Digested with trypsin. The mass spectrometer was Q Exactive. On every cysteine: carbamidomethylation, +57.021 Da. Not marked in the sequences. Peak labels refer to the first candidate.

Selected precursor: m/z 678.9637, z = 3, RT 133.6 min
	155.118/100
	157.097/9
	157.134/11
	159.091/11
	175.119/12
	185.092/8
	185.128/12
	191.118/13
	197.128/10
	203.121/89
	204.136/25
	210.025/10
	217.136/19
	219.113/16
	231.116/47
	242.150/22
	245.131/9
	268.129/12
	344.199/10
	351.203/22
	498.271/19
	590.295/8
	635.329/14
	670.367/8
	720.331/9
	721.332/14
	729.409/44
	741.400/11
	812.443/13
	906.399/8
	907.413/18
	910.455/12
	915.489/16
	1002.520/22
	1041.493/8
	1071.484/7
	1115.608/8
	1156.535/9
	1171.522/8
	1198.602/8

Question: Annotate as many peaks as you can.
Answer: y2 at 204.136, y3 at 351.203, y4 at 498.271, y5 at 635.329, y7 at 910.455, y8 at 1041.493, y9 at 1156.535, b2 at 231.116, b3 at 344.199, a2 at 203.121

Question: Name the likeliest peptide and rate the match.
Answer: VMLASDDM(ox)DMFQHFFGK, 95%

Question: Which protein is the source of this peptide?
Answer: Uncharacterized protein (LtaPh_2409100, A0A640KI98, Leishmania tarentolae), residues 301 to 317.

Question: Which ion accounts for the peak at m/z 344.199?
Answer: The ion observed at m/z 344.199 is b3. It represents the first 3 residues (VML), charge 1+.